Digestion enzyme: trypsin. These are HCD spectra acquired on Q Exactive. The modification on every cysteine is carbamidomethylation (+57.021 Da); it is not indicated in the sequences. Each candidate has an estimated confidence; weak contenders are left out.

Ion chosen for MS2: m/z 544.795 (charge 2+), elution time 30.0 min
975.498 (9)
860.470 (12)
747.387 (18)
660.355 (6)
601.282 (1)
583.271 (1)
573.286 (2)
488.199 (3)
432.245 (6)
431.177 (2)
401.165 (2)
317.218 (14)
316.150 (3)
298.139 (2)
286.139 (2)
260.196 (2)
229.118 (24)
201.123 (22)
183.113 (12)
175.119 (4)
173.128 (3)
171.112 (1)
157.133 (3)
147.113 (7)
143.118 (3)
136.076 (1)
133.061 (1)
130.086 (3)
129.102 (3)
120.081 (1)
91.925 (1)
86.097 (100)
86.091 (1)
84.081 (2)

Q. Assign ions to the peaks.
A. 147.113 -> y1 +K; 260.196 -> y2 +I; 317.218 -> y3 +G; 432.245 -> y4 +D; 660.355 -> y6 +DI; 747.387 -> y7 +S; 860.470 -> y8 +L; 975.498 -> y9 +D; 229.118 -> b2 +LD; 129.102 -> y1-H2O; 130.086 -> y1-NH3; 201.123 -> a2; 143.118 -> internal-GI-CO; 171.112 -> internal-GI; 286.139 -> internal-IDG; 298.139 -> internal-DLS-H2O; 316.150 -> internal-DLS; 401.165 -> internal-DIDG; 431.177 -> internal-DLSD; 84.081 -> imm K-NH3; 86.097 -> imm L/I

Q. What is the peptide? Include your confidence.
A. LDLSDIDGIK
Confidence: 99%
Could also be: none found

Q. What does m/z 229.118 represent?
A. It is b2 at m/z 229.118: the first 2 residues (LD), charge 1+.

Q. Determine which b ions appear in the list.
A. b2.

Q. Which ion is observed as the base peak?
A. Identity of m/z 86.097: imm L/I - the immonium ion of leucine or isoleucine.

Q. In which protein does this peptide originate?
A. thymidine phosphorylase (pdp, B5Y8P2, Coprothermobacter proteolyticus), residues 69 to 78.